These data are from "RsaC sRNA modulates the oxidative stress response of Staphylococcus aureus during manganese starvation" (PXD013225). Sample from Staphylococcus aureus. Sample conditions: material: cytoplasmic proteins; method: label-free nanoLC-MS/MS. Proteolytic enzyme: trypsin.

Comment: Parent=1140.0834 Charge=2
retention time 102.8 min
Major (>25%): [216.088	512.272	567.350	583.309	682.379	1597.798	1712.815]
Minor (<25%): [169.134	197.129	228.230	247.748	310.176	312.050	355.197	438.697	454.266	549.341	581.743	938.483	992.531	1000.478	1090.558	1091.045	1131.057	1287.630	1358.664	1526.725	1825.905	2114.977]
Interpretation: VPEKLDPAAASSITC[+57.0215]AGVTTYK
Confidence: very likely, 90%
Modified residues: carbamidomethylation on C15
Precursor error: +0.3 ppm
Intensity explained: 75%
Bond coverage: 10 of 21
From protein: Alcohol dehydrogenase (adh, Q99W07)
Taxon: Staphylococcus aureus
Observed mass: 2278.152 Da
Peak identities:
169.134  a2
197.129  b2
310.176  y2
355.197  internal PEK
454.266  b4
512.272  y4
549.341  b5-H2O
567.350  b5
583.309  internal PEKLD
682.379  b6
1000.478  y9
1090.558  y21^2+
1287.630  y12
1358.664  y13
1597.798  y16
1712.815  y17
1825.905  y18